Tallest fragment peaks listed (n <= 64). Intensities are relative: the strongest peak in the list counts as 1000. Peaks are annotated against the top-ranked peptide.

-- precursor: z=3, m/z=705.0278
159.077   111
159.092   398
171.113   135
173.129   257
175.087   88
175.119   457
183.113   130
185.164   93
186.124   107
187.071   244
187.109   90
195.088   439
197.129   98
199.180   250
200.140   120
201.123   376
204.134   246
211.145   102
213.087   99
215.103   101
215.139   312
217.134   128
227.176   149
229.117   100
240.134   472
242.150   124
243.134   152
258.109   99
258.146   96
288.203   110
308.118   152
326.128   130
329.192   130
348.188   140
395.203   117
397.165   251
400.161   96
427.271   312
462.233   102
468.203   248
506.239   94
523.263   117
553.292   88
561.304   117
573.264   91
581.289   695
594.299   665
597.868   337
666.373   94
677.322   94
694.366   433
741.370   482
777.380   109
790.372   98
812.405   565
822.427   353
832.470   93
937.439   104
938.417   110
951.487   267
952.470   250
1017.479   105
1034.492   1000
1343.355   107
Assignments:
y2 204.134
y4 348.188
y5 462.233
y6 561.304
y8 790.372
y9 937.439
y10 1034.492
b2 195.088
b3 326.128
b4 397.165
b5 468.203
b6 581.289
b7 694.366
b8 822.427
y2-H2O 186.124
y2-NH3 187.109
b3-H2O 308.118
a6 553.292
a7 666.373
internal-PFNDV 573.264
Peptide: HGMAALLQEKPFNDVNGSGK
Match probability: 90%
PTMs: none
Precursor mass error: +9.1 ppm
Share of listed intensity explained: 36%
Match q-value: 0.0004
Measured neutral mass: 2112.062 Da

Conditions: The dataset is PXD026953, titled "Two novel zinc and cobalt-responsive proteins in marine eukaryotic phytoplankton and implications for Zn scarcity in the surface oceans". Sample conditions: organism: Thalassiosira pseudonana; strain: CCMP1335; material: whole cells; treatment: cobalt added (no zinc); time: log phase; medium: EDTA-buffered trace metal seawater medium. Protease used: trypsin. Mass spectrometer used: Q Exactive.